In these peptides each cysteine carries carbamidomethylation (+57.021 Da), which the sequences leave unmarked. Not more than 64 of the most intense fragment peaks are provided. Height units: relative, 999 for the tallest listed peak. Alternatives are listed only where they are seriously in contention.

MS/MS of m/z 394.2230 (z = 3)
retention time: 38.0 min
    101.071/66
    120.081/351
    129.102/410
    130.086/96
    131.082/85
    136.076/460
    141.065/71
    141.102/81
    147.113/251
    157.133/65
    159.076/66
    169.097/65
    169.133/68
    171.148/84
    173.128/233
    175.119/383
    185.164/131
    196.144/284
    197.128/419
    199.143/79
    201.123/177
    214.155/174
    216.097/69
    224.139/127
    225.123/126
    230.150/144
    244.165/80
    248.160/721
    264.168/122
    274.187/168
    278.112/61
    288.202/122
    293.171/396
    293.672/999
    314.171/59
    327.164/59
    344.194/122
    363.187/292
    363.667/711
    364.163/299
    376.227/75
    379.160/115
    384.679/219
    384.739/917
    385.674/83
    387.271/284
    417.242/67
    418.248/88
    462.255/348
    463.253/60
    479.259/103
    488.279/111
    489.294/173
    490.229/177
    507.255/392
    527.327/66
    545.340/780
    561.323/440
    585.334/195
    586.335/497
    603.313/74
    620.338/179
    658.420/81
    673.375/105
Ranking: {"KTNYLVVDTK": "99%"}
Matched intensity: 31%
Bonds covered: 8 of 9
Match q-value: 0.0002
Protein match: V-type proton ATPase subunit F (AXG93_1842s1070, A0A176WFH7)
Location: 39-48
Taxon: Marchantia polymorpha
Measured neutral mass: 1179.647 Da
Labelled peaks: 147.113 y1, 248.160 y2, 363.187 y3, 462.255 y4, 561.323 y5, 230.150 b2, 344.194 b3, 507.255 b4, 620.338 b5, 129.102 y1-18, 130.086 y1-17, 327.164 b3-17, 490.229 b4-17, 603.313 b5-17, 479.259 a4, 314.171 int(VVD), 379.160 int(TNY), 136.076 Imm-Y

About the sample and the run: The material is from Marchantia polymorpha. Digestion was done with trypsin. Run on Q Exactive Plus, fragmented with HCD.